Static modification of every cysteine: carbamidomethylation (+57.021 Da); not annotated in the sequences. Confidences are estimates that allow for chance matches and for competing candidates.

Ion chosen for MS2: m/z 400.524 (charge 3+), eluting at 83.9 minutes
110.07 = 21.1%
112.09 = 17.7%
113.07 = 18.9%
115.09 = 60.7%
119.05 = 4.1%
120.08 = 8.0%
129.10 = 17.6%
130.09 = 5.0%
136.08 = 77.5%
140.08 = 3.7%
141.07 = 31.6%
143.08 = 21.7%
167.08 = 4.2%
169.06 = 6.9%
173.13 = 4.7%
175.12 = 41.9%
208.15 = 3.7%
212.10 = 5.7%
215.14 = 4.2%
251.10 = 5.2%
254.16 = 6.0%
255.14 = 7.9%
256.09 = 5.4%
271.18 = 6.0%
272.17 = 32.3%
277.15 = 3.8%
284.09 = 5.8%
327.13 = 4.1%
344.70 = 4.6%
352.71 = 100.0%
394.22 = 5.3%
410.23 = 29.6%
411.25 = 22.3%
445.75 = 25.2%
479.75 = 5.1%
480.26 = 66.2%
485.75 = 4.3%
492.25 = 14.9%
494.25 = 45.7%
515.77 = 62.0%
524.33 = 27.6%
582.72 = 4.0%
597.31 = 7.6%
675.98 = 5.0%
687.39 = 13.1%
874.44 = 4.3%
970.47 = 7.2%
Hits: {"AAS(ph)ADYLRPR": "near certain"}
Observed mass: 1198.550 Da
Interpreted peaks: {"immonium R-NH3": 112.09, "a(2)": 115.09, "immonium Y": 136.08, "b(2)": 143.08, "y(1)": 175.12, "b(3)-H3PO4": 212.10, "y(2)-H2O": 254.16, "y(2)-NH3": 255.14, "y(4)++": 271.18, "y(2)": 272.17, "y(5)++": 352.71, "y(6)++": 410.23, "y(3)-NH3": 411.25, "y(7)++": 445.75, "y(8)-H3PO4++": 480.26, "y(9)-H3PO4++": 515.77, "y(4)-NH3": 524.33, "y(5)-NH3": 687.39}

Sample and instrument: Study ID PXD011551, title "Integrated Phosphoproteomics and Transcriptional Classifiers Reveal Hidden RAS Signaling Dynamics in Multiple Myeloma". The sample is from Homo sapiens. The sample: health: multiple myeloma; strain: MM.1S; extract: phosphopeptide enrichment (Fe3+-IMAC). Proteins were digested with trypsin. MS/MS on Q Exactive Plus, fragmentation by HCD.